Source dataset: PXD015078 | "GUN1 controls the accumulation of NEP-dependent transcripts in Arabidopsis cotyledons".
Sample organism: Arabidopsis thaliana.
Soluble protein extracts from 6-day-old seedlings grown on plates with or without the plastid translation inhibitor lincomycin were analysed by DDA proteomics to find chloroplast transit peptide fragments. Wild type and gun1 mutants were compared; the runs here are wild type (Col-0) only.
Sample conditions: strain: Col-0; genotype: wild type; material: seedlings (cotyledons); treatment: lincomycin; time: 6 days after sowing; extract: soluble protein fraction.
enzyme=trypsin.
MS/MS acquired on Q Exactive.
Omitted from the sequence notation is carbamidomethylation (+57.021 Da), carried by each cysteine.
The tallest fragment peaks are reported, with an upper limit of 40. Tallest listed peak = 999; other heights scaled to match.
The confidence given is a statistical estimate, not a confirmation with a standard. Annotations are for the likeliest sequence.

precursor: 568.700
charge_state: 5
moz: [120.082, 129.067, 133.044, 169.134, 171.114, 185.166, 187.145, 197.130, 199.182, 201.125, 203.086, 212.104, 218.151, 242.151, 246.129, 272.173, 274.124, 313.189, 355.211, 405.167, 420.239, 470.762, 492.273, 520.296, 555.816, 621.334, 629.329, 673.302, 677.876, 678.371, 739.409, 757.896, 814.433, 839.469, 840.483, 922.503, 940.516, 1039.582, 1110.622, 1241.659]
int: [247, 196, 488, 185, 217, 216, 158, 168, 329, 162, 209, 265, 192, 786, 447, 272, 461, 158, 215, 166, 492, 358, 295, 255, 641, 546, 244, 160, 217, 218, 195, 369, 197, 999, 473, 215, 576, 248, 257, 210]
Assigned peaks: b2 129.067, immonium C(cam) 133.044, int AV 171.114, y2-NH3 201.125, int MA 203.086, int NP 212.104, y2 218.151, b3 242.151, int IC-CO 246.129, int IC 274.124, y3 355.211, int CLM 405.167, y7²⁺ 420.239, y8²⁺ 470.762, y4 492.273, y9²⁺ 520.296, y10²⁺ 555.816, y11²⁺ 621.334, y5 629.329, int PNCSTI 673.302, y12²⁺ 677.876, y13²⁺ 757.896, y14²⁺ 814.433, y7 839.469, y8-H2O 922.503, y8 940.516, y9 1039.582, y10 1110.622, y11 1241.659
Sequence: GALIANPNCSTIICLMAVTPLHHHAK
Estimated confidence: secure, 99%
Runners-up: none
Calculated mass: 2838.4455 Da | Intensity explained: 79% | Precursor neutral mass: 2838.464 Da